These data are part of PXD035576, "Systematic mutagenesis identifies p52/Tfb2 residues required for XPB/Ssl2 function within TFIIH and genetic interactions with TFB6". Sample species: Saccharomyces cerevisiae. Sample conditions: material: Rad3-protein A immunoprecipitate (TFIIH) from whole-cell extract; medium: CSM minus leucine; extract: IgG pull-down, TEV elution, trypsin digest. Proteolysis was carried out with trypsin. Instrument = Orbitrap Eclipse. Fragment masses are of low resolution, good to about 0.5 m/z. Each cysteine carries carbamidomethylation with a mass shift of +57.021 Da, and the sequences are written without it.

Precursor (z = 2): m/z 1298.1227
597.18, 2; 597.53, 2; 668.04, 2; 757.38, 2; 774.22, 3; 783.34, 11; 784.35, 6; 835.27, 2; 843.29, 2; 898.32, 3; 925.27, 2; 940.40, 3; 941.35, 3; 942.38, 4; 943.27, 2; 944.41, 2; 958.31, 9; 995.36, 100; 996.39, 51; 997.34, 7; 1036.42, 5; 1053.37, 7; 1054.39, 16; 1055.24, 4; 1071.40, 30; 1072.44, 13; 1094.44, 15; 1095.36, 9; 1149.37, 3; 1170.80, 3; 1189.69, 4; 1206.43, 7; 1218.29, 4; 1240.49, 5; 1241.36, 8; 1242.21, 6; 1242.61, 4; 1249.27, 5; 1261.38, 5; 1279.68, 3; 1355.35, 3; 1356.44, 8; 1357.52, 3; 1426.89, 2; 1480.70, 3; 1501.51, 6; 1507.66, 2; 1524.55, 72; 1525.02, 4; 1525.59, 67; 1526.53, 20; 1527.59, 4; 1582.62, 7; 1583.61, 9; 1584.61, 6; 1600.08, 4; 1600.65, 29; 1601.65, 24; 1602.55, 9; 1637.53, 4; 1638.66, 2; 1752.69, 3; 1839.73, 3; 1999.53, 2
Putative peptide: ALLQDTNSDIPADFVPDSVSGMFR
Reliability: 99%
PTMs: none
Mass error: -0.5 ppm
Intensity explained: 71%
Source protein: General transcription and DNA repair factor IIH helicase/translocase subunit XPB/SSL2 (SSL2, Q00578)
Organism: Saccharomyces cerevisiae
Observed mass: 2594.231 Da
Stretches of unproven order: A1-L3, Q4-N7, P11-A12, S18-V19, S20-R24
Assignments: 597.18 -> y5+; 783.34 -> y7+; 784.35 -> y7+ iso1; 843.29 -> b8+; 898.32 -> y8+; 940.40 -> b9-H2O+; 941.35 -> b9-NH3+; 958.31 -> b9+; 995.36 -> y9+; 996.39 -> y9+ iso1; 1053.37 -> b10-H2O+; 1054.39 -> b10-NH3+; 1055.24 -> b10-NH3+ iso1; 1071.40 -> b10+; 1072.44 -> b10+ iso1; 1094.44 -> y10+; 1095.36 -> y10+ iso1; 1149.37 -> y21++; 1241.36 -> y11+; 1242.21 -> y11+ iso1; 1356.44 -> y12+; 1357.52 -> y12+ iso1; 1501.51 -> b14+; 1507.66 -> y14-NH3+; 1524.55 -> y14+; 1582.62 -> b15-H2O+; 1583.61 -> b15-NH3+; 1584.61 -> b15-NH3+ iso1; 1600.65 -> b15+; 1601.65 -> b15+ iso1; 1637.53 -> y15+; 1638.66 -> y15+ iso1; 1752.69 -> y16+; 1839.73 -> y17+